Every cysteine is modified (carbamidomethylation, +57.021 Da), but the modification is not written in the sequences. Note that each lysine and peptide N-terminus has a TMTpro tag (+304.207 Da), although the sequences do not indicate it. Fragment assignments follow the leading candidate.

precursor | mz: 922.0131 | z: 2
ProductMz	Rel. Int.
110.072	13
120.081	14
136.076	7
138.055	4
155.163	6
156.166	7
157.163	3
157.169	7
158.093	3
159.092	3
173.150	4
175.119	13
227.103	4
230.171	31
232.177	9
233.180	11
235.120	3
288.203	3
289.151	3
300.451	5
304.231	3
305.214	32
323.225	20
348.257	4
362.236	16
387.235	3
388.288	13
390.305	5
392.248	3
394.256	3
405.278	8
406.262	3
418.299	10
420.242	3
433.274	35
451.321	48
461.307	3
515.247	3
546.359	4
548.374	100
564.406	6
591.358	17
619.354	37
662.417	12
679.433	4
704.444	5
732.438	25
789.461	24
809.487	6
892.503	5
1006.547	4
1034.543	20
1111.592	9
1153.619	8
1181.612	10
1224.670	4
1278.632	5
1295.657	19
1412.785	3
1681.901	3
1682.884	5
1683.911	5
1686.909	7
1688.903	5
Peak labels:
451.321  y1 +K
548.374  y2 +P
662.417  y3 +N
809.487  y4 +F
1111.592  y7 +GMN
1224.670  y8 +L
362.236  b1 +G
433.274  b2 +A
619.354  b3 +W
732.438  b4 +L
789.461  b5 +G
1034.543  b7 +MN
1181.612  b8 +F
1295.657  b9 +N
1278.632  b9-NH3
405.278  a2
591.358  a3
704.444  a4
1006.547  a7
1153.619  a8
120.081  F immonium
159.092  W immonium
305.214  tag ion
Likeliest peptide: GAWLGMNFNPK
Probability: 99%
Lower-ranked matches: -
Theoretical neutral mass: 1842.0108 Da
Mass error: +0.5 ppm
Share of listed intensity explained: 64%
Bond coverage: 9 of 10
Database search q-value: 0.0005
Protein: C-type mannose receptor 2 (MRC2, Q9UBG0)
Taxon: Homo sapiens
Order taken from the database: M6-N7

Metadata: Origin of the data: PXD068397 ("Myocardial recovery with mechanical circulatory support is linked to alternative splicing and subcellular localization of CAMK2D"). The specimen is from Homo sapiens. Proteins were subjected to digestion with trypsin. Analysis was carried out on Q Exactive HF-X. Note that fragments of known charge are reported as if singly charged.